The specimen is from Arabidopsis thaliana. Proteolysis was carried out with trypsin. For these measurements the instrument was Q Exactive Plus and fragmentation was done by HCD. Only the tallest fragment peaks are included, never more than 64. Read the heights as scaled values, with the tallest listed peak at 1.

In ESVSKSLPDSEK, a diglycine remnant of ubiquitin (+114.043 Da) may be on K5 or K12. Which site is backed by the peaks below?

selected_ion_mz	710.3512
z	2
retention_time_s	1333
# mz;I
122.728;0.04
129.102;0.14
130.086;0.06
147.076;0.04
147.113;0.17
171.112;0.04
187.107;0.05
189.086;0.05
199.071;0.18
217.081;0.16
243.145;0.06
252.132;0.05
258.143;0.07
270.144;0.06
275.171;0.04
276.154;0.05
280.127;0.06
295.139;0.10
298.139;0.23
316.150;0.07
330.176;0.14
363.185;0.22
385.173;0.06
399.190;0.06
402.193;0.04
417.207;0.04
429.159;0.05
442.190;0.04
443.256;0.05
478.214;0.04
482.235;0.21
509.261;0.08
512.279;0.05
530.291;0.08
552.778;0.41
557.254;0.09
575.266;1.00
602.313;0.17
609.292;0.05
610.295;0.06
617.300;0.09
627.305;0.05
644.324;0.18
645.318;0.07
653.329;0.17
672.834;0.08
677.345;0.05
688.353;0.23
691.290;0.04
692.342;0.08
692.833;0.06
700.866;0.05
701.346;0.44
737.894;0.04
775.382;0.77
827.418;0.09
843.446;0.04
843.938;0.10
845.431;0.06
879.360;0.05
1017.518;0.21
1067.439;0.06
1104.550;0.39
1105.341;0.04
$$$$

The modification lies on K5, hence ESVSK[GG]SLPDSEK. The fragment evidence, y5 at 575.266, y6 at 688.353 and y7 at 775.382, agrees with K5 but not with K12.

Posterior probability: 0.99
Explained peaks:
147.113,y1
276.154,y2
363.185,y3
478.214,y4
575.266,y5
688.353,y6
775.382,y7
1017.518,y8
509.261,y8²⁺
1104.550,y9
552.778,y9²⁺
602.313,y10²⁺
217.081,b2
316.150,b3
645.318,b5
845.431,b7
129.102,y1-H2O
130.086,y1-NH3
258.143,y2-H2O
557.254,y5-H2O
199.071,b2-H2O
298.139,b3-H2O
385.173,b4-H2O
627.305,b5-H2O
827.418,b7-H2O
189.086,a2
701.346,p-H2O²⁺
187.107,int(SV)
330.176,int(SK[GG])
417.207,int(SK[GG]S)
429.159,int(PDSE)
530.291,int(SK[GG]SL)